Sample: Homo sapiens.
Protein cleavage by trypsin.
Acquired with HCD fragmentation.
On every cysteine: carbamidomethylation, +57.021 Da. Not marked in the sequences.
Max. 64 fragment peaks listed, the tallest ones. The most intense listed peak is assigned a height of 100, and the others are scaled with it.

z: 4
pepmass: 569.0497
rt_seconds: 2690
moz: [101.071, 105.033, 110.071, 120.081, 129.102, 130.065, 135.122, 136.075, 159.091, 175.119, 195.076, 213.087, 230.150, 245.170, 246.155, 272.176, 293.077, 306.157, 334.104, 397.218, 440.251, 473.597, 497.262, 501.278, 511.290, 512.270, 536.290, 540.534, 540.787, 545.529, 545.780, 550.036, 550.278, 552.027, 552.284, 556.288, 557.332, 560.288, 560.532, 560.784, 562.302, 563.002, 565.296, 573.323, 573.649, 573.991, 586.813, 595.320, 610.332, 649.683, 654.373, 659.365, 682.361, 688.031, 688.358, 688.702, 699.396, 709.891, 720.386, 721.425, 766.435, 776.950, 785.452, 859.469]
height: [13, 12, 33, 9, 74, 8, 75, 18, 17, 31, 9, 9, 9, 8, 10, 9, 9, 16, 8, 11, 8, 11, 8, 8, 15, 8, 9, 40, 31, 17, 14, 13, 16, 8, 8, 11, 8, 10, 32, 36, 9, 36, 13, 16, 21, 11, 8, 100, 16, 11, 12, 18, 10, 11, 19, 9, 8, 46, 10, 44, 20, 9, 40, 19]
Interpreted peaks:
175.119	y1
306.157	y2
497.262	y7++
595.320	y9++
397.218	y9+++
659.365	y10++
709.891	y11++
473.597	y11+++
766.435	y12++
511.290	y12+++
859.469	y13++
573.323	y13+++
649.683	y15+++
688.031	y16+++
720.386	y17+++
540.534	y17++++
586.813	y9-NH3++
195.076	b2-NH3
101.071	immonium Q
110.071	immonium H
159.091	immonium W
540.787	y17++++ 13C
Assignment: NPDTQWITKPVHKHREMR, probability 0.99
Formula: C99H157N33O27S
Precursor mass error: +2.2 ppm
Cleavages seen: 11 of 17
Source protein: Large ribosomal subunit protein eL15 (RPL15, P61313)
Position in protein: 145-162
Protein's organism: Homo sapiens
Residues whose order the peaks leave open: T4-Q5, P10-V11, H12-E16